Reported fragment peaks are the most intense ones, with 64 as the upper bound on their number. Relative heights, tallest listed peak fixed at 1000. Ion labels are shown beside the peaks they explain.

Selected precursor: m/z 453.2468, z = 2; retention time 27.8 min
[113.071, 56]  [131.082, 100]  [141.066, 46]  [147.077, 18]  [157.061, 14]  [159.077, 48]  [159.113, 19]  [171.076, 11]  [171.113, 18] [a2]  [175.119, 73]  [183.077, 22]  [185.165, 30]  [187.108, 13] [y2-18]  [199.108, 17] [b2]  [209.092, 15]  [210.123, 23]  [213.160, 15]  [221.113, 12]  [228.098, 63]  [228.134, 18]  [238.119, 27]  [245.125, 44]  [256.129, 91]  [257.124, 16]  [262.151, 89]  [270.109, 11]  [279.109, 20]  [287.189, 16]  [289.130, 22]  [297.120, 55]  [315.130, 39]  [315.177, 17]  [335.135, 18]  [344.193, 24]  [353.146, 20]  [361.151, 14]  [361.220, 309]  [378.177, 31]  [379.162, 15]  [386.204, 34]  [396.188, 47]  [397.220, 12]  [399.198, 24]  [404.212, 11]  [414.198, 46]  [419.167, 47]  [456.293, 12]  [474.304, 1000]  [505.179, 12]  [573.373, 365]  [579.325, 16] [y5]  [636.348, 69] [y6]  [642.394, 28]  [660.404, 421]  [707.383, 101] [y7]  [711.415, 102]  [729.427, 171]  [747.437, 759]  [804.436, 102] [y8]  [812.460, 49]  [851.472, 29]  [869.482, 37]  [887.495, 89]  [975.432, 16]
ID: TPAGFRAVS - uncertain; else TPAGYVAAR - outside chance
Different peptides fit this precursor.
Looks chimeric with: GTSSVIVSR/2 at m/z 453.26, with b2 159.077, y1 175.119, y2 262.151, y3 361.220, y4 474.304, y5 573.373, y6 660.404, y7 747.437

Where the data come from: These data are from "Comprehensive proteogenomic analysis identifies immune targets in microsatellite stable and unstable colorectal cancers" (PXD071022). Organism: Homo sapiens. Recorded for this sample: material: primary tumor tissue (colon); clinical group: colorectal adenocarcinoma; extract: HLA class I peptides (W6/32 immunoprecipitation). Measurement was carried out with no protease digestion. The measurements were made on Orbitrap Ascend.